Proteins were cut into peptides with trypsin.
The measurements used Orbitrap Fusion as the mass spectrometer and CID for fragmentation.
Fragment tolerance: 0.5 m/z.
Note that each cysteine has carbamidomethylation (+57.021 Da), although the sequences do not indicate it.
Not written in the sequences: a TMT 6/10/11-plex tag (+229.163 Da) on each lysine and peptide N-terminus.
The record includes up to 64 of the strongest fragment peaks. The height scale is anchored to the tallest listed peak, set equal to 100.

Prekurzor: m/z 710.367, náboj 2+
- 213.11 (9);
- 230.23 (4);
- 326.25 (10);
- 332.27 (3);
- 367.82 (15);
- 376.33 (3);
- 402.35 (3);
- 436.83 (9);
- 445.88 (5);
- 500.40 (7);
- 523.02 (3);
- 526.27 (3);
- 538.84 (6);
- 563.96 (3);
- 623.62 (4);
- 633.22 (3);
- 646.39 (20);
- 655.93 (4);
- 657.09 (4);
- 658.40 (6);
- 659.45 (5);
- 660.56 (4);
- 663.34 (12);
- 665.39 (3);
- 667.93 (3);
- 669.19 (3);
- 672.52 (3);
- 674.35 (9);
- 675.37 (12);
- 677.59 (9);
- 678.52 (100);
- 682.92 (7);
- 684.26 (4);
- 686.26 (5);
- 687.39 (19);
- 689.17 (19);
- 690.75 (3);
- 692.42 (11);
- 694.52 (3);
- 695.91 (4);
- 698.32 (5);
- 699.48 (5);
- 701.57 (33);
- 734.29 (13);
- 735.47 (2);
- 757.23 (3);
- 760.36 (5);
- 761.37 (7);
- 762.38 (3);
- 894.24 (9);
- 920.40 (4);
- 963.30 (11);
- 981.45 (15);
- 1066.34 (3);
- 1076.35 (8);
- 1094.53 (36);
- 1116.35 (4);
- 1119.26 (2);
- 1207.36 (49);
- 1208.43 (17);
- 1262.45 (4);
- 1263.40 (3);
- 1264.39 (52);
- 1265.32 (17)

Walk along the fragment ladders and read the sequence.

Precursor record: m/z 710.367 | charge 2+ | neutral mass 1418.719 Da.

The y ions, taken from the C-terminus, build up from water plus a proton (19.018):
y2 213.11: +194.09 = tentatively G + H, or P + P, order unknown
y3 326.25: +113.14 = L/I
y5 526.27: +200.02 = tentatively A + E, or L/I + S, or T + V, order unknown
y6 686.26: +159.99 = C(+57.02)
y7 757.23: +70.97 = A
y8 920.40: +163.17 = Y
Step from the final y ion to the whole peptide (MH+): 499.33 = tentatively N + R, after taking off the terminal +229.16, order unknown

We read the b series from the N-terminus, starting from a proton (1.007):
b 500.40: +499.39 = tentatively N + R, after taking off the terminal +229.16, order unknown
b 663.34: +162.94 = Y
b 734.29: +70.95 = A
b 894.24: +159.95 = C(+57.02)
b 981.45: +87.21 = S
b 1094.53: +113.08 = L/I
b 1207.36: +112.83 = L/I
b 1264.39: +57.03 = G
What remains between the final b ion and the whole peptide (MH+, less water)? 137.33 = H

From these steps alone: <gap 499.39>YACSLLGH. Read L as L or I.

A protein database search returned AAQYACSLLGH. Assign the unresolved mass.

499.39 Da is (tmt)-AAQ, whose residues add up to 499.296.
The peptide's calculated mass is 1418.718 Da.

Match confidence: secure, 99%
Fragment matches:
mz,ion
213.11,y2
326.25,y3
500.40,b3
526.27,y5
646.39,b4-17
663.34,b4
686.26,y6
701.57,p-18^2
734.29,b5
735.47,b5 iso1
757.23,y7
894.24,b6
920.40,y8
963.30,b7-18
981.45,b7
1076.35,b8-18
1094.53,b8
1207.36,b9
1208.43,b9 iso1
1264.39,b10
1265.32,b10 iso1